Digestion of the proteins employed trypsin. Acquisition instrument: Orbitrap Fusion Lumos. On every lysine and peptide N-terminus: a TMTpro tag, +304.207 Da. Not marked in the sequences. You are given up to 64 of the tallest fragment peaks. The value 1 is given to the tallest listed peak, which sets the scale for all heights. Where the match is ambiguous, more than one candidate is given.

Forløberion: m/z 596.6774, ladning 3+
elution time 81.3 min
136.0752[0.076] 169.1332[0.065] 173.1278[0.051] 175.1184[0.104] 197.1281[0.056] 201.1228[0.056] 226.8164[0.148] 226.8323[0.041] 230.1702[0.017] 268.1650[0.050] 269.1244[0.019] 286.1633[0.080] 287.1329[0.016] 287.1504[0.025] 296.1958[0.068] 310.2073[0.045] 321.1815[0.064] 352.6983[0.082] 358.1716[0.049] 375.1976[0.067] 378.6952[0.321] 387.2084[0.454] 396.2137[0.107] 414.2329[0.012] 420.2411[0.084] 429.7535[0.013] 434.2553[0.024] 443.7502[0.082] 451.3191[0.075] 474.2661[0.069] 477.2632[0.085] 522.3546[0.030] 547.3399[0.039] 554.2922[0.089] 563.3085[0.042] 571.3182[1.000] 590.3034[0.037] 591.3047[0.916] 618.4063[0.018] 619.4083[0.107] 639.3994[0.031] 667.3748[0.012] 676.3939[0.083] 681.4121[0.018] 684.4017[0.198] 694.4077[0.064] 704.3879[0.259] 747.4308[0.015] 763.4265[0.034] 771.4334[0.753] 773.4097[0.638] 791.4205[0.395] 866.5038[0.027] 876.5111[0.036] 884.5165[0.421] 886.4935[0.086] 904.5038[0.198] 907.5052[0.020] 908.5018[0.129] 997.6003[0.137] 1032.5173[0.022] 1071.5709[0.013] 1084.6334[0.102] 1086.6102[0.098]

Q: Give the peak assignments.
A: 175.1184 y1 +R, 375.1976 y3 +AE, 474.2661 y4 +V, 571.3182 y5 +P, 286.1633 y5²⁺, 684.4017 y6 +L, 771.4334 y7 +S, 884.5165 y8 +L, 997.6003 y9 +L, 1084.6334 y10 +S, 420.2411 b1 +D, 477.2632 b2 +G, 591.3047 b3 +N, 704.3879 b4 +I, 791.4205 b5 +S, 904.5038 b6 +L, 287.1329 y2-NH3, 358.1716 y3-NH3, 554.2922 y5-NH3, 667.3748 y6-NH3, 866.5038 y8-H2O, 773.4097 b5-H2O, 886.4935 b6-H2O, 1086.6102 b8-H2O, 563.3085 a3, 676.3939 a4, 763.4265 a5, 876.5111 a6, 169.1332 int(PV-CO), 173.1278 int(IS-CO), 197.1281 int(PV), 201.1228 int(IS), 268.1650 int(PVA)

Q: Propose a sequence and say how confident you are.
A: DGNISLLSLPVAER, probability 0.99

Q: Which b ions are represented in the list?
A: b1, b2, b3, b4, b5 and b6.

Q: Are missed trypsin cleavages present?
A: No missed cleavages.

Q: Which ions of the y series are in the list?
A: y1, y3, y4, y5, y6, y7, y8, y9 and y10.

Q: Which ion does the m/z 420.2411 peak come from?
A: mz=420.2411; ion=b1; description=the first residue (D), charge 1+